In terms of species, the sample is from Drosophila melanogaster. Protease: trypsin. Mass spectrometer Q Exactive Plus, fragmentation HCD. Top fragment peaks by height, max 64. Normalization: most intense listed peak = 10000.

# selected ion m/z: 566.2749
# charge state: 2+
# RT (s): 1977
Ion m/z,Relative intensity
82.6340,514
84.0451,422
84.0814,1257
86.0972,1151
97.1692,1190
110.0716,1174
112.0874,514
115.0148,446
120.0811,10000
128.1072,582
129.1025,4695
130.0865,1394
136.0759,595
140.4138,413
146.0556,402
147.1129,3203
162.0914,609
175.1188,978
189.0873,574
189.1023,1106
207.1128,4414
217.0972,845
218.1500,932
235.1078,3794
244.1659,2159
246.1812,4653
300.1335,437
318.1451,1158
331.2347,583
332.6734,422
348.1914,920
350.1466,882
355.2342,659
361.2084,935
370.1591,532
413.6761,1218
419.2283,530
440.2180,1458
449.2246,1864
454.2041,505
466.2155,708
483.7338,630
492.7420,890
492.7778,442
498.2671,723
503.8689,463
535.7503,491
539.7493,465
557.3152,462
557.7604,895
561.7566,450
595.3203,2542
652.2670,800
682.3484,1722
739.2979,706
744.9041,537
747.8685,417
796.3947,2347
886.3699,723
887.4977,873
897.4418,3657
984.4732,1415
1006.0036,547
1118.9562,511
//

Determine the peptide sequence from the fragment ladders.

The precursor m/z of 566.2749 at charge 2+ translates to a neutral mass of 1130.535 Da.

y series, read from the C-terminus, starting from water plus a proton (19.018):
y1 147.1129: +128.0951 = K
y2 246.1812: +99.0683 = V
y3 361.2084: +115.0272 = D
y4 498.2671: +137.0587 = H
y5 595.3203: +97.0532 = P
y6 682.3484: +87.0281 = S
y7 796.3947: +114.0463 = N
y8 897.4418: +101.0471 = T
y9 984.4732: +87.0314 = S
From the final y ion to the full peptide (MH+): 147.07 = F

b series, read from the N-terminus, beginning at a proton (1.007):
b2 235.1078: +234.1005 = a gap (could be A + Y, or F + S, or H + P, in either order)
b? 886.3699: +651.2621 = unidentified residues
The whole peptide (MH+ - H2O) lies 227.16 above the last b ion, matching a gap (could be K + V, in either order)

Match = FSTNSPHDVK, mass (calc.) = 1130.536 Da.

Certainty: almost certain, 99%
What each peak is:
120.0811 → immonium F
129.1025 → y1-H2O+
246.1812 → y2+
207.1128 → a2+
235.1078 → b2+
897.4418 → y8+
147.1129 → y1+
595.3203 → y5+
796.3947 → y7+
449.2246 → y8++
682.3484 → y6+
440.2180 → y8-H2O++
984.4732 → y9+
130.0865 → y1-NH3+
84.0814 → immonium K-NH3
110.0716 → immonium H
318.1451 → b3-H2O+
361.2084 → y3+
557.7604 → precursor-NH3++
492.7420 → y9++
350.1466 → internal-PHD
217.0972 → b2-H2O+
498.2671 → y4+
886.3699 → b8+
483.7338 → y9-H2O++
189.0873 → internal-ST
332.6734 → y6-H2O++